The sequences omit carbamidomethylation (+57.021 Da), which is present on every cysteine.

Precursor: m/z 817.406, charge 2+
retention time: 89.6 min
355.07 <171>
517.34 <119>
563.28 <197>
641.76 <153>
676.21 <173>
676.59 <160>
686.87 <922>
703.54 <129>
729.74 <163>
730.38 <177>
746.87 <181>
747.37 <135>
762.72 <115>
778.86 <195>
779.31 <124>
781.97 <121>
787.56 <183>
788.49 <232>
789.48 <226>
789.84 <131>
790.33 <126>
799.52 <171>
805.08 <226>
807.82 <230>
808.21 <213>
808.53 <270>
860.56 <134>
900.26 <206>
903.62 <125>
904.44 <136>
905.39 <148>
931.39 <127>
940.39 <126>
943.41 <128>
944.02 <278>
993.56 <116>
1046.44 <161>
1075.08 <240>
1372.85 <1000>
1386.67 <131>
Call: TCPTQDALASLVETK (0.99)
Modified residues: only the fixed ones
Elemental formula: C68H116N18O26S
Bond coverage: 7 of 14
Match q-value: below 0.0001
Protein match: Acetyl-CoA carboxylase (AB1Y20_000719, A0AB34K683)
Position in protein: 556-570
Taxon: Prymnesium parvum
Order taken from the database: T1-C2, P3-Q5, S10-E13, T14-K15
Assignments: y6 (676.21) | y13²⁺ (686.87) | y7-NH3 (730.38) | y7 (747.37) | precursor-H2O²⁺ (808.53) | y8 (860.56) | y9 (931.39) | b9-H2O (940.39) | y10 (1046.44) | y13 (1372.85) | b13 (1386.67)

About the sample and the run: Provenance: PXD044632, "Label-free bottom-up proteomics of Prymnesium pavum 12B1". The sample under study is from Prymnesium parvum. The sample: strain: 12B1; material: lyophilized cell pellet; extract: tryptic peptides (urea/SDS lysate). Proteins were cut into peptides with trypsin. Acquisition: CID on Orbitrap Fusion. Fragment tolerance: 0.5 m/z.